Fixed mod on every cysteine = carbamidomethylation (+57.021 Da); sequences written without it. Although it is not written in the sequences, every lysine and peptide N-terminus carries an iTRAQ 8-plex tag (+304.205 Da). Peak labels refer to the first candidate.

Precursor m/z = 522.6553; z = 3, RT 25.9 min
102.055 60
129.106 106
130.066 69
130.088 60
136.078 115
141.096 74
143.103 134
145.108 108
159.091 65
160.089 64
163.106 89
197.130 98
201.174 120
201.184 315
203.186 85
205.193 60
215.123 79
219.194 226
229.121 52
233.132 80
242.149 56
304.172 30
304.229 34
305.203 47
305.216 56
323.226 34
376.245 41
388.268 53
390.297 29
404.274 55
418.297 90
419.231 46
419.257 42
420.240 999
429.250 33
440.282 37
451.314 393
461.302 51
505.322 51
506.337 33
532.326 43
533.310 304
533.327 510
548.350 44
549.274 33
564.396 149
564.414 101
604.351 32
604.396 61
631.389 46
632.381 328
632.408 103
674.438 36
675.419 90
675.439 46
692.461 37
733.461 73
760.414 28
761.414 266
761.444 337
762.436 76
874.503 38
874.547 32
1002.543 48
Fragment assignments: [(102.055, "imm(E)"), (242.149, "internal LQ"), (420.240, "b1"), (451.314, "y1"), (505.322, "a2"), (533.327, "b2"), (564.396, "y2"), (604.396, "a3"), (632.381, "b3"), (674.438, "y3-H2O"), (675.439, "y3-NH3"), (692.461, "y3"), (761.444, "b4"), (762.436, "b4+i"), (874.503, "b5"), (1002.543, "b6")]
Top candidate: DIVELQLK 0.50; else DLVELQIK 0.50
I/L variants: identical fragment masses.
Measured neutral mass: 1564.944 Da

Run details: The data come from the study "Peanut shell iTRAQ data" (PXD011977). organism=Arachis hypogaea. Sample conditions: run type: fraction series; material: shell; extract: high-pH reversed-phase peptide fraction; itraq channels: mixed treatment conditions. Peptides were generated by digestion with trypsin. Data acquired on TripleTOF 5600.